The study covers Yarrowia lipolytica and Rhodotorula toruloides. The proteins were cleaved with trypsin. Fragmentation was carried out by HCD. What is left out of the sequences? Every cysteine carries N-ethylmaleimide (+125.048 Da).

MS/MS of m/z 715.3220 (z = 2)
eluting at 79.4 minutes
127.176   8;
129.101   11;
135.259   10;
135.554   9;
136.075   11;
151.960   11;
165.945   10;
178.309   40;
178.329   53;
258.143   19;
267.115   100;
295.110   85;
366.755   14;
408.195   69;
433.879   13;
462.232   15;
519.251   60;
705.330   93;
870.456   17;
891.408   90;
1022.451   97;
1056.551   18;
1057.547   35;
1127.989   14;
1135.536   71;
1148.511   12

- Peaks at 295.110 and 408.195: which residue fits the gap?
  The interval measures 113.085 and matches leucine or isoleucine (L/I), residue mass 113.084.

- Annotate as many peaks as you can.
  {"a2": 267.12, "y9": 1022.45, "y7": 705.33, "y8": 891.41, "b2": 295.11, "y10": 1135.54, "b3": 408.20, "y6": 519.25, "y5": 462.23, "imm(Y)": 136.08, "y1-18": 129.10}

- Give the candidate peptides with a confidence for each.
  MYLMWWGGNSGK
Probability: 0.99

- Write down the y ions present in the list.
  y5, y6, y7, y8, y9 and y10.